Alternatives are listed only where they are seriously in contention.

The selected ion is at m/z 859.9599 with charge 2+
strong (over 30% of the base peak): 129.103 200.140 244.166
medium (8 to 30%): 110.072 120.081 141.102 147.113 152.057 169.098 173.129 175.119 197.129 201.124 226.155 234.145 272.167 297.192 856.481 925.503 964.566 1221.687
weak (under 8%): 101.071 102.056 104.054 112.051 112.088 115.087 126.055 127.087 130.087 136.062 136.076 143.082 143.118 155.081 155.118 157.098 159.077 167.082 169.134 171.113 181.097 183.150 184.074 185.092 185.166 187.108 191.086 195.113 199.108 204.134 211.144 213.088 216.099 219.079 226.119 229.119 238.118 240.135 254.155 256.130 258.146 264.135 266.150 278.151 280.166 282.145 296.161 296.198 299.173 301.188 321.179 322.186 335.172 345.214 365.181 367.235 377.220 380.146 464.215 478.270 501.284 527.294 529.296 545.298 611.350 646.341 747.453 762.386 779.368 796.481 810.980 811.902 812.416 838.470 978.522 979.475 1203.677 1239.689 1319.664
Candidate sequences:
* TVAKPAKS[Phospho]PITAETPK [secure, 99%]
Mods: phosphorylation on S8
Formula: C73H128N19O26P
Calculated monoisotopic mass: 1717.9016 Da
Precursor error: +2.1 ppm
Matched intensity: 39%
Cleavages seen: 8 of 15
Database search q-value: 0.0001
Protein match: Mucin-7 (NCU02952, Q7SHF2)
Residues: 212-227
Taxon: Neurospora crassa
Order not shown by the fragments: T1-V2, A3-K4, P5-S8, P9-I10, A12-E13
Peaks accounted for: 147.113 [y1], 244.166 [y2], 345.214 [y3], 545.298 [y5], 646.341 [y6], 856.481 [y8], 1319.664 [y12], 201.124 [b2], 129.103 [y1-H2O], 130.087 [y1-NH3], 226.155 [y2-H2O], 838.470 [y8-H2O], 925.503 [y9-H3PO4], 1221.687 [y12-H3PO4], 611.350 [y12-H3PO4^2], 173.129 [a2], 297.192 [int. AKP], 102.056 [Imm-E]

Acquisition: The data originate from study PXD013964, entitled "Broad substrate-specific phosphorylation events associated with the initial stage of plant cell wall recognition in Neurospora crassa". Sample: Neurospora crassa. The sample: strain: FGSC 2489; genotype: wild type; medium: Vogel's salts, pre-grown on 2% sucrose; treatment: cellobiose; dose: 0.5%; time: 2 minute; extract: IMAC phosphopeptide enrichment. The proteins underwent trypsin digestion. Spectra from Q Exactive.